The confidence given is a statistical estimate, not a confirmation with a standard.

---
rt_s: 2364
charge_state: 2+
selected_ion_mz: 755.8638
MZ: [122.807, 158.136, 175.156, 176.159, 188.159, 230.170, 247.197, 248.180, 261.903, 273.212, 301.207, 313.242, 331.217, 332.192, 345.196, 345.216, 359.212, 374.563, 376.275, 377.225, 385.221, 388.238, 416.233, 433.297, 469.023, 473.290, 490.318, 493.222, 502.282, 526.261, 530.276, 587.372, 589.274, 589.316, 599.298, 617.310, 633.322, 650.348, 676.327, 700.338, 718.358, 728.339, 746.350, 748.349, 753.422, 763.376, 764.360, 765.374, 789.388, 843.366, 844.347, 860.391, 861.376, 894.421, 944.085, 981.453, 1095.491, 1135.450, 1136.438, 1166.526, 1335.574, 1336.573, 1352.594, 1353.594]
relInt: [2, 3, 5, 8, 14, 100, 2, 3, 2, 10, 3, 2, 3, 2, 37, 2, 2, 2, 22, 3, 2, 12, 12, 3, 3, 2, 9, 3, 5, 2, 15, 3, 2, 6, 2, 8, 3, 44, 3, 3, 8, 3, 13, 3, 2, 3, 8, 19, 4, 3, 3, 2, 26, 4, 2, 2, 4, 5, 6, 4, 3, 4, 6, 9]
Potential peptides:
* [TMT6plex]-DANSEN[Deamidated]C[Carbamidomethyl]NK[TMT6plex]	99%
Mods: a TMT 6/10/11-plex tag on the N-terminus, deamidation on N6, carbamidomethylation on C7 and a TMT 6/10/11-plex tag on K9; Matched intensity: 73%; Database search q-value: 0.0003; Organism: Homo sapiens; Observed mass: 1509.713 Da
Annotation: 376.28 (y1+), 490.32 (y2+), 650.35 (y3+), 765.37 (y4+), 894.42 (y5+), 981.45 (y6+), 1095.49 (y7+), 1166.53 (y8+), 345.20 (b1+), 416.23 (b2+), 530.28 (b3+), 617.31 (b4+), 746.35 (b5+), 861.38 (b6+), 1135.45 (b8+), 473.29 (y2-NH3+), 633.32 (y3-NH3+), 748.35 (y4-NH3+), 599.30 (b4-H2O+), 728.34 (b5-H2O+), 843.37 (b6-H2O+), 844.35 (b6-NH3+), 388.24 (a2+), 502.28 (a3+), 589.32 (a4+), 718.36 (a5+), 230.17 (whole tag)

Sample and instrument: Sample organism: Homo sapiens. Conditions of this sample: strain: KKU-213; material: biliary tract cancer cells; extract: whole proteome. Proteins were digested with trypsin. The instrument in this experiment was Q Exactive.